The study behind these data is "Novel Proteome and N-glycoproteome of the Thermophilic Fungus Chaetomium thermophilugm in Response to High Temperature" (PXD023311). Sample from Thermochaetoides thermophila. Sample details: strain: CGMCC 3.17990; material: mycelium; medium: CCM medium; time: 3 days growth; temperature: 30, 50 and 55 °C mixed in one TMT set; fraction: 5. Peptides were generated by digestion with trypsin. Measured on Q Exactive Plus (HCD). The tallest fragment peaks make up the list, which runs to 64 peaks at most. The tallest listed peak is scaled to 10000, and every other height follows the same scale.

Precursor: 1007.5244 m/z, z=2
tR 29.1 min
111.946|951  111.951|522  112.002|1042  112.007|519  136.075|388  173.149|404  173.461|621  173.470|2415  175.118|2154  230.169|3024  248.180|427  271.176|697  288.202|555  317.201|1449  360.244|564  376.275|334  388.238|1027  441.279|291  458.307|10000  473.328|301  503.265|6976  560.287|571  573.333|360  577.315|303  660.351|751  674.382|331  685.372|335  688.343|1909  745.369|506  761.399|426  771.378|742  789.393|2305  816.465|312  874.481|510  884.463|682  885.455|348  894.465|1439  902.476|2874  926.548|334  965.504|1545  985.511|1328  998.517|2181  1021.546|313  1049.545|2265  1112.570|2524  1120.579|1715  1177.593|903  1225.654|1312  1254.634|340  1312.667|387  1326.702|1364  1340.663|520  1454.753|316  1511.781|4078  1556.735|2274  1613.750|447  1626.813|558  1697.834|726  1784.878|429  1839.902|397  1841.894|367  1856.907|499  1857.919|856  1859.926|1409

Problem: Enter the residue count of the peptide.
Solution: It contains 17 residues.

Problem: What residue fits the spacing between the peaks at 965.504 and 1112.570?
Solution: Here the gap is 147.066, a match for phenylalanine (F) with its residue mass of 147.068.

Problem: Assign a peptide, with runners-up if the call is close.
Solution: [TMT6plex]-SADGQTLFAGYTDGIIR
Reliability: 0.99

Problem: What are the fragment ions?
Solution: [(136.075, "imm(Y)"), (175.118, "y_1"), (230.169, "tag ion"), (271.176, "y_2-NH3"), (288.202, "y_2"), (317.201, "b_1"), (360.244, "a_2"), (388.238, "b_2"), (441.279, "y_4-NH3"), (458.307, "y_4"), (503.265, "b_3"), (560.287, "b_4"), (573.333, "y_5"), (660.351, "a_5"), (674.382, "y_6"), (688.343, "b_5"), (761.399, "a_6"), (771.378, "b_6-H2O"), (789.393, "b_6"), (874.481, "a_7"), (884.463, "b_7-H2O"), (885.455, "b_7-NH3"), (894.465, "y_8"), (902.476, "b_7"), (965.504, "y_9"), (998.517, "precursor-H2O++"), (1021.546, "a_8"), (1049.545, "b_8"), (1112.570, "y_10"), (1120.579, "b_9"), (1177.593, "b_10"), (1225.654, "y_11"), (1312.667, "a_11"), (1326.702, "y_12"), (1340.663, "b_11"), (1454.753, "y_13"), (1511.781, "y_14"), (1556.735, "b_13"), (1613.750, "b_14"), (1626.813, "y_15"), (1697.834, "y_16")]

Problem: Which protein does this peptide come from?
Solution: Putative guanine nucleotide-binding protein (CTHT_0047160, G0S9U0, Chaetomium thermophilum), residues 292 to 308.

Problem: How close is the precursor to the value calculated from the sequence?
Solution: Error in ppm: -1.4 (calculated m/z 1007.5258).

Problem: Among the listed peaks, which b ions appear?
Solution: b1, b2, b3, b4, b5, b6, b7, b8, b9, b10, b11, b13 and b14.